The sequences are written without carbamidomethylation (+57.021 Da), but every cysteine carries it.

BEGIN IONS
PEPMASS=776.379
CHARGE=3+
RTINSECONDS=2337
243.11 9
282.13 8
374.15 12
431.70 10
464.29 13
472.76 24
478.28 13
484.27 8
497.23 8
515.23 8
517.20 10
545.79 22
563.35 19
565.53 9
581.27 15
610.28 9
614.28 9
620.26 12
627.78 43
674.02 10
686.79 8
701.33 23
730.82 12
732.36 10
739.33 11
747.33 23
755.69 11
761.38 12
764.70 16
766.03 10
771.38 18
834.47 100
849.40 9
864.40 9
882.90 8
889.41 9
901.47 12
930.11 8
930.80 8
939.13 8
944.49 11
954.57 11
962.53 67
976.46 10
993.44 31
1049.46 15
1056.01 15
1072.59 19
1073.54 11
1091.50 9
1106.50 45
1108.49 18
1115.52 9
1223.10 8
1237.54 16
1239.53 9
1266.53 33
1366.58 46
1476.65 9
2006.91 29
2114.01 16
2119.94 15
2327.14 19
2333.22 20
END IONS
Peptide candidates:
1. VDYVHSYQGGMQQN(deam)GVVFGLK | 95%
Mods: deamidation on N14; Elemental formula: C104H155N27O32S; Theoretical neutral mass: 2326.1052 Da; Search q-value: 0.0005; Organism: Flavobacterium johnsoniae; Measured neutral mass: 2326.115 Da; Residues whose order the peaks leave open: V1-H5, Q8-G9, N14-V16, F18-K21
Fragment matches: 464.29 y4, 563.35 y5, 834.47 y8, 962.53 y9, 545.79 y10(2+), 732.36 y14(2+), 614.28 b5, 701.33 b6, 864.40 b7, 1049.46 b9, 1106.50 b10, 1237.54 b11, 747.33 b13(2+), 882.90 b16(2+), 1476.65 b13-NH3

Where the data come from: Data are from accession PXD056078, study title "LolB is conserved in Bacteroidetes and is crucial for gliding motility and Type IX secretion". The sample was taken from Flavobacterium johnsoniae. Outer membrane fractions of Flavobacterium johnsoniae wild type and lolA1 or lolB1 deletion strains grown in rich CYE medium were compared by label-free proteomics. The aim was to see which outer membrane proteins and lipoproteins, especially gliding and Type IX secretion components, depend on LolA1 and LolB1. The digest was prepared with trypsin. What were the spectra measured on? timsTOF Pro.